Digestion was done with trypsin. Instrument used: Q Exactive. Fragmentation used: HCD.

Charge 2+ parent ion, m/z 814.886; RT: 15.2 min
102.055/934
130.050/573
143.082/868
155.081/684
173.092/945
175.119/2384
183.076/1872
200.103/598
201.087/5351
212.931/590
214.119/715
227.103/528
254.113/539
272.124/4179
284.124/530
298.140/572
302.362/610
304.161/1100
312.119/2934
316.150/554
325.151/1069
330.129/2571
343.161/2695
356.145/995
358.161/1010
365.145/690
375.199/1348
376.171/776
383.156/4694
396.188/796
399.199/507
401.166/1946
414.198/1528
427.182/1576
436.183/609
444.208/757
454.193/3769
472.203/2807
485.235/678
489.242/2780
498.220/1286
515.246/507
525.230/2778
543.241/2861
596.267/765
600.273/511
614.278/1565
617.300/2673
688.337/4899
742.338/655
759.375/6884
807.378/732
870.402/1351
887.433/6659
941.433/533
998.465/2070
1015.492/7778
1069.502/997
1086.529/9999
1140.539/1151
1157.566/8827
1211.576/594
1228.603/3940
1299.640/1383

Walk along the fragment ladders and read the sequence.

In neutral form, the 2+ precursor at m/z 814.886 has a mass of 1627.757 Da.

The y series goes from the C-terminus, and its starting value is water plus a proton (19.018):
y1 175.119: +156.101 = R
y2 304.161: +129.042 = E
y3 375.199: +71.038 = A
y4 489.242: +114.043 = N
y5 617.300: +128.058 = Q
y6 688.337: +71.037 = A
y7 759.375: +71.038 = A
y8 887.433: +128.058 = Q
y9 1015.492: +128.059 = Q
y10 1086.529: +71.037 = A
y11 1157.566: +71.037 = A
y12 1228.603: +71.037 = A
y13 1299.640: +71.037 = A
Intact peptide (MH+) less the final y ion: 329.12 = a gap (residues unknown)

Start at 1.007 (a proton) and follow the b series from the N-terminus:
b2 201.087: +200.080 = a gap consistent with A + E
b3 330.129: +129.042 = E
b4 401.166: +71.037 = A
b5 472.203: +71.037 = A
b6 543.241: +71.038 = A
b7 614.278: +71.037 = A
b8 742.338: +128.060 = Q
b9 870.402: +128.064 = Q
b10 941.433: +71.031 = A

So far the sequence reads (200.080 Da)EAAAAQQAAQNAER, with masses in place of the unread parts.

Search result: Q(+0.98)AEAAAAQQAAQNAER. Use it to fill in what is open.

Q(+0.98)A weighs 200.080, for the gap of 200.080.
Whole peptide: calculated 1627.755 Da, measured 1627.757.

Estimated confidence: 99%
Fragment matches: a1 102.055, internal AA 143.082, a2 173.092, y1 175.119, b2-H2O 183.076, internal AQ 200.103, b2 201.087, internal AAA 214.119, internal AEA-H2O 254.113, internal AEA 272.124, y2 304.161, b3-H2O 312.119, b3 330.129, internal AEAA 343.161, y3 375.199, b4-H2O 383.156, internal AAQQ 399.199, b4 401.166, a5 444.208, b5-H2O 454.193, b5 472.203, y4 489.242, a6 515.246, b6-H2O 525.230, b6 543.241, b7-H2O 596.267, y5-NH3 600.273, b7 614.278, y5 617.300, y6 688.337, b8 742.338, y7 759.375, b9 870.402, y8 887.433, b10 941.433, y9-NH3 998.465, y9 1015.492, y10-NH3 1069.502, y10 1086.529, y11 1157.566, y12-NH3 1211.576, y12 1228.603, y13 1299.640